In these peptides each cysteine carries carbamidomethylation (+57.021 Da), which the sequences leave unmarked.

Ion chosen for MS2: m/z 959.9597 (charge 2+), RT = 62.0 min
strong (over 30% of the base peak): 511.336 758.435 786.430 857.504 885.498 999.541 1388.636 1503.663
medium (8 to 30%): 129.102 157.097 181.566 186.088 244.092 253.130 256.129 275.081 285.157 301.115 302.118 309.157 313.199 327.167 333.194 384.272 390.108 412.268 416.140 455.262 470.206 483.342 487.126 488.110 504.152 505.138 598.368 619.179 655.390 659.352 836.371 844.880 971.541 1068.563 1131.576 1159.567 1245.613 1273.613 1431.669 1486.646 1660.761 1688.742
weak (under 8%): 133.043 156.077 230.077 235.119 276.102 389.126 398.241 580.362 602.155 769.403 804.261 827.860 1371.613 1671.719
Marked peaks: 129.102: a(2) | 133.043: C(cam) immonium | 157.097: b(2) | 186.088: internal-QG | 230.077: internal-ND | 244.092: internal-DQ | 275.081: internal-NC | 276.102: internal-SGM | 285.157: internal-QGV | 301.115: internal-DQG | 313.199: b(3) | 384.272: a(4) | 389.126: internal-NCN | 390.108: internal-CND | 398.241: y(4)-H2O | 412.268: b(4) | 416.140: internal-DDQG | 483.342: a(5) | 504.152: internal-NCND | 505.138: internal-CNDD | 511.336: b(5) | 580.362: b(6)-H2O | 598.368: b(6) | 655.390: b(7) | 758.435: a(8) | 769.403: b(8)-NH3 | 786.430: b(8) | 836.371: b(16)-NH3++ | 844.880: b(16)++ | 857.504: a(9) | 885.498: b(9) | 971.541: a(10) | 999.541: b(10) | 1131.576: a(11) | 1159.567: b(11) | 1245.613: a(12) | 1273.613: b(12) | 1371.613: b(13)-NH3 | 1388.636: b(13) | 1486.646: b(14)-NH3 | 1503.663: b(14) | 1660.761: a(16) | 1671.719: b(16)-NH3 | 1688.742: b(16)
Putative peptide: VGRVVSGMVNCNDDQGVL [very strong]
Elemental formula: C77H131N25O28S2 | Error: +0.6 ppm | Bond coverage: 14 of 17 | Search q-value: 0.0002 | Protein match: Protein-glutamine gamma-glutamyltransferase 2 (TGM2, P21980) | Protein positions: 220-237 | Observed mass: 1917.905 Da | Stretches of unproven order: V1-G2, Q15-G16, V17-L18

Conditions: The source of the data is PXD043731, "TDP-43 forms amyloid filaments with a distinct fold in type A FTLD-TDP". The sample was sourced from Homo sapiens. Digestion of the proteins employed chymotrypsin. Tandem mass spectra were obtained on Orbitrap Eclipse by means of HCD fragmentation.